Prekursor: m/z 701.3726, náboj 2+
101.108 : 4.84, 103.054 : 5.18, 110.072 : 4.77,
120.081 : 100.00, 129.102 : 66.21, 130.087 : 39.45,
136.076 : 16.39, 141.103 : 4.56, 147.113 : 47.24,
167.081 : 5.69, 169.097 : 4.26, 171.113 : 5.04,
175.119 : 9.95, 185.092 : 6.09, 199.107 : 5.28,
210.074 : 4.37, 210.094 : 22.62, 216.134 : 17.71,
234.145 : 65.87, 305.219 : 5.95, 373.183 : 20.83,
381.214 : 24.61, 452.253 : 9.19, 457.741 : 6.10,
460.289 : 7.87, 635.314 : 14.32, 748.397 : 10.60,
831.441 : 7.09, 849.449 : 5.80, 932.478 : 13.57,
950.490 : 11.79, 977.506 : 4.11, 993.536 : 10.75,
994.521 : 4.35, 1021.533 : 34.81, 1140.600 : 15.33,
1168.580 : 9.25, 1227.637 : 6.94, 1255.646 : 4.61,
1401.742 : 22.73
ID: RTDVYLTTAFSK (confidence 99%)
PTMs: none
Share of listed intensity explained: 81%
Backbone bonds with an ion: 8 of 11
From protein: Porin (H16_A3284, Q0K6L3)
Location: 331-342
Taxon: Cupriavidus necator
Observed mass: 1400.731 Da
Residues whose order the peaks leave open: R1-D3, V4-Y5
Interpreted peaks: 120.081 is imm F, 129.102 is y1-H2O, 234.145 is y2, 147.113 is y1, 130.087 is y1-NH3, 1021.533 is b9, 381.214 is y3, 1401.742 is parent, 373.183 is b3, 216.134 is y2-H2O, 136.076 is imm Y, 635.314 is b5, 932.478 is b8-H2O, 950.490 is b8, 993.536 is a9, 748.397 is b6, 452.253 is y4, 831.441 is b7-H2O, 1227.637 is y11-H2O, 849.449 is b7, 101.108 is imm K, 1255.646 is b11

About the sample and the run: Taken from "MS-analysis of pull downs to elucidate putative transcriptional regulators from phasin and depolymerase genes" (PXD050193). Sample source (organism): Cupriavidus necator H16. Biotinylated promoter DNA on streptavidin magnetic beads pulled down proteins from French-press lysates. Eluates were separated by SDS-PAGE, then in-gel reduced, alkylated and trypsin-digested, and desalted on C18 StageTips. Analysis used a 50 cm C18 nanoLC column on a Q Exactive HF, DDA top10 HCD. Recorded for this sample: strain: Re2058/pCB113 (derived from H16); material: promoter pull-down eluate from crude protein extract; medium: mineral salts medium with canola oil and urea; treatment: promoter DNA pull-down. The proteins underwent trypsin digestion. MS/MS acquired on Q Exactive HF. Charge deconvolution was applied to those fragments whose charge was readable.